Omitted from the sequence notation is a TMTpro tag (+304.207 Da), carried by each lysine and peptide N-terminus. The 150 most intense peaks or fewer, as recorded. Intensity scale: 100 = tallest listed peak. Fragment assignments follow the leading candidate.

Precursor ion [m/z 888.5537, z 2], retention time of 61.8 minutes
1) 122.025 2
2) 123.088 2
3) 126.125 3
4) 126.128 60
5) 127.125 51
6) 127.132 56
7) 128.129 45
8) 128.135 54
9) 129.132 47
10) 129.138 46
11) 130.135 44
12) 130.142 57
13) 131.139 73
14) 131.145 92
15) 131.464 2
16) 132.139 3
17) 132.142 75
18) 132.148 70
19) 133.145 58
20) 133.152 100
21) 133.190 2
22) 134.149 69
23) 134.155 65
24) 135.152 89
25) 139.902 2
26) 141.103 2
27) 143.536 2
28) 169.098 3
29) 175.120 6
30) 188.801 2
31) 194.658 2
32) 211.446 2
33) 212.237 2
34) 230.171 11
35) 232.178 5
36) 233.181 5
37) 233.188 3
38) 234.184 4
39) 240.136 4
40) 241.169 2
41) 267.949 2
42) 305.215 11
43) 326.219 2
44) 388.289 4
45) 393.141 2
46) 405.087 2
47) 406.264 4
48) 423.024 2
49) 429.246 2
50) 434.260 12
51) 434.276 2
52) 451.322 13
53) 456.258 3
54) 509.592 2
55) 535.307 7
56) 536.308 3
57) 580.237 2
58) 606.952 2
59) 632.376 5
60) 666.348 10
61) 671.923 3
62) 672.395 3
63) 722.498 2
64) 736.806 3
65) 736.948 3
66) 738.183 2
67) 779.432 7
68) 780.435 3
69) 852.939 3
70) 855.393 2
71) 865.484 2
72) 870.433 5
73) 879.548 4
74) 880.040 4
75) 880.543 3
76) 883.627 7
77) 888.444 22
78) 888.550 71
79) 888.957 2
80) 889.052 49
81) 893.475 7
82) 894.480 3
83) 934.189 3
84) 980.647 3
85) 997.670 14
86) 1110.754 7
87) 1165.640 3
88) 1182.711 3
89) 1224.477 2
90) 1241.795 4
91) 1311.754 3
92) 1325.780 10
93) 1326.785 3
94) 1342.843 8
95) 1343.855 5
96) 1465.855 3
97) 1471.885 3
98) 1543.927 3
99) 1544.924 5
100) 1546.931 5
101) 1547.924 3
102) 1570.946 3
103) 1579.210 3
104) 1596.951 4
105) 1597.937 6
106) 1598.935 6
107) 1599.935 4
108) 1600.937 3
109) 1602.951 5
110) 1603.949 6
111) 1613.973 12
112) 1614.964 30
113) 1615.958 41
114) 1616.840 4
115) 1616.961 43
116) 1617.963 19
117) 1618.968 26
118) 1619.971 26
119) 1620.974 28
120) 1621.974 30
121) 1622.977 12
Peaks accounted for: 133.152 tag reporter, 131.145 tag reporter, 135.152 tag reporter, 132.142 tag reporter, 131.139 tag reporter, 888.550 p++, 132.148 tag reporter, 134.149 tag reporter, 134.155 tag reporter, 126.128 tag reporter, 133.145 tag reporter, 130.142 tag reporter, 127.132 tag reporter, 128.135 tag reporter, 127.125 tag reporter, 889.052 p++ M+1, 129.132 tag reporter, 129.138 tag reporter, 128.129 tag reporter, 130.135 tag reporter, 997.670 y3, 451.322 y1, 434.260 b1, 305.215 intact tag, 666.348 b3, 1325.780 b6, 1342.843 y6, 1110.754 y4, 779.432 b4, 535.307 b2, 883.627 y2, 893.475 b5, 1343.855 y6 M+1, 406.264 a1, 1241.795 y5, 879.548 p-H2O++, 780.435 b4 M+1, 671.923 y6++, 894.480 b5 M+1, 536.308 b2 M+1, 132.139 tag reporter, 1326.785 b6 M+1, 126.125 tag reporter, 980.647 y3-NH3, 865.484 a5
Sequences that fit: {"ETMLNKK": "very high, 99%"}
Modifications: only the fixed ones | Calculated mass: 1775.0797 Da | Mass error: +7.4 ppm | Bonds covered: 6 of 6 | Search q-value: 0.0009 | Source protein: ELKS/Rab6-interacting/CAST family member 1 (Erc1, Q99MI1) | Protein positions: 535-541 | Species: Mus musculus

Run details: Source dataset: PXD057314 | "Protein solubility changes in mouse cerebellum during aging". The sample material stems from Mus musculus. Conditions of this sample: run type: fraction series; material: cerebellum; fraction: 20. The proteins had been digested by trypsin. Acquisition: HCD on Orbitrap Exploris 480.